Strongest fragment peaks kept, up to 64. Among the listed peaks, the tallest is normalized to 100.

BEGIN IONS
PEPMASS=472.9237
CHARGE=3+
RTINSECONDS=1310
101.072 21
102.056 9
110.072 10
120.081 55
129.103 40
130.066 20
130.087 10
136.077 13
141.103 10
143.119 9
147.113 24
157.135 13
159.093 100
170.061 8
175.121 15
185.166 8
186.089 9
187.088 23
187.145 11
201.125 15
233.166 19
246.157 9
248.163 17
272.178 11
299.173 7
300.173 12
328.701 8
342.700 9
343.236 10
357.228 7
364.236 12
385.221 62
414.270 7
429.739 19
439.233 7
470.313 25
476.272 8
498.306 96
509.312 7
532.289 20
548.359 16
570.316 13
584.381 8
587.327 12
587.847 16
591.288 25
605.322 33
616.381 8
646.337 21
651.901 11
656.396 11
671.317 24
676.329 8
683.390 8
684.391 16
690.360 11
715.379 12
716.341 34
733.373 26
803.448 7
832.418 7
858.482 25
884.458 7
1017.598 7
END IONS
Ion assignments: imm. W at 159.093; b4+ at 498.306; b3+ at 385.221; y1-H2O+ at 129.103; y6-NH3+ at 716.341; y5+ at 605.322; y6+ at 733.373; a4+ at 470.313; y1+ at 147.113; imm. Q at 101.072; y2+ at 248.163; b5+ at 684.391; y1-NH3+ at 130.087; y3-H2O+ at 343.236; b5++ at 342.700; imm. E at 102.056; y4+ at 476.272; a3+ at 357.228
Candidate: RVEIWQEDITK (high, 99%)
Modified residues: none
Theoretical neutral mass: 1415.7409 Da
Precursor error: +5.9 ppm
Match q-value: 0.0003
Organism: Acididesulfobacillus acetoxydans

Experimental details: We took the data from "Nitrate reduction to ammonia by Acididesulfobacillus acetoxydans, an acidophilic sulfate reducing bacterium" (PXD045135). The sample under study is from Acididesulfobacillus acetoxydans. Experimental condition: strain: DSM 29876; material: cells; medium: anoxic basal medium with glycerol and yeast extract; time: mid-exponential phase; treatment: nitrate as electron acceptor (20 mM nitrate). Protease: trypsin. Mass spectrometer: Orbitrap Exploris 480. Fragmentation method: HCD.